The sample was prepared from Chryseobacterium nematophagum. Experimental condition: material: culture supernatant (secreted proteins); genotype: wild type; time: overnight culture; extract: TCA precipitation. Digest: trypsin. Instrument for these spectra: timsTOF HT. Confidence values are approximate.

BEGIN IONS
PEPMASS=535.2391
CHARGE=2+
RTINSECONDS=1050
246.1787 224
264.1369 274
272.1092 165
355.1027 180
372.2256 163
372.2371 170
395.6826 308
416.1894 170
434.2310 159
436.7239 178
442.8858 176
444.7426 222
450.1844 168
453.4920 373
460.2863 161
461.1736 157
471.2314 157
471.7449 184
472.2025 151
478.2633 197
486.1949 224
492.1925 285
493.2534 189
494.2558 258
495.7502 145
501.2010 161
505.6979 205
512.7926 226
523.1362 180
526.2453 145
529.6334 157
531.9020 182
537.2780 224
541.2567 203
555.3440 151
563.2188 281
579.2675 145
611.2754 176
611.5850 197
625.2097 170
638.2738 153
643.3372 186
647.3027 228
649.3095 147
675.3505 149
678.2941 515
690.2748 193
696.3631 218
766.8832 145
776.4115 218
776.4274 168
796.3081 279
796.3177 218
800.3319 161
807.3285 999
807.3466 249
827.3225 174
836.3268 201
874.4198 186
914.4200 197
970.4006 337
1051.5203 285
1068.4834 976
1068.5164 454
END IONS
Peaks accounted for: 434.2310 [y4] | 678.2941 [y6] | 807.3285 [y7] | 970.4006 [y8]
What it could be:
- VYEDESEAK (90%)
Chemical formula: C45H68N10O20 | Error: +2.3 ppm | Share of listed intensity explained: 14% | Bond coverage: 4 of 8 | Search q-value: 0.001 | Source protein: Translation initiation factor IF-2 (infB, A0A3M7LEB2) | Order not fixed by the main ion series: D4-E5, S6-K9